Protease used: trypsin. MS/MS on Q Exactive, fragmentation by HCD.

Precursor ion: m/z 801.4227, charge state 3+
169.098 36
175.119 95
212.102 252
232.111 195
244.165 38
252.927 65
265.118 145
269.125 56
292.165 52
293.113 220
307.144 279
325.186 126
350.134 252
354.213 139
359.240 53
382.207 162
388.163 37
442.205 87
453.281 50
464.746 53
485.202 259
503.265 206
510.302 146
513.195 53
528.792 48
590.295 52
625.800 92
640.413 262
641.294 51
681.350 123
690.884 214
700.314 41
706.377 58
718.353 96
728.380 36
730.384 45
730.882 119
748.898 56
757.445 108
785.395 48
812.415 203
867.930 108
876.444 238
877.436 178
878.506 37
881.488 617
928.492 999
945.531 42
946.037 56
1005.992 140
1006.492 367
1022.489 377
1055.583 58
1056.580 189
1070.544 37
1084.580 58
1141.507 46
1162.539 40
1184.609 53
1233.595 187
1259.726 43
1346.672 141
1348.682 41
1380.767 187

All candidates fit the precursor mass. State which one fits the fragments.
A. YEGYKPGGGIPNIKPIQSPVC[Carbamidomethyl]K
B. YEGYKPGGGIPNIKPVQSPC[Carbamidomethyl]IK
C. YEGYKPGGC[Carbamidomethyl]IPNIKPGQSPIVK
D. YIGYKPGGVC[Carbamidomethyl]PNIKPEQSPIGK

A
Series b and y, matched ions: 20 for A, 16 for B, 8 for C and 1 for D.

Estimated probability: 99%
Peak assignments:
ion	m/z
PN internal	212.102
a2	265.118
PGGG internal	269.125
YK internal	292.165
b2	293.113
y2	307.144
IPN internal	325.186
b3	350.134
GIPN internal	382.207
PNIK internal	453.281
y8²⁺	464.746
a4	485.202
y4	503.265
b4	513.195
y9²⁺	528.792
y5	590.295
b5	641.294
y12²⁺	690.884
y6	718.353
y17²⁺	881.488
y8	928.492
y18²⁺	945.531
y18²⁺+i	946.037
b10	1022.489
y20²⁺	1055.583
y9	1056.580
b12	1233.595
b13	1346.672
y12	1380.767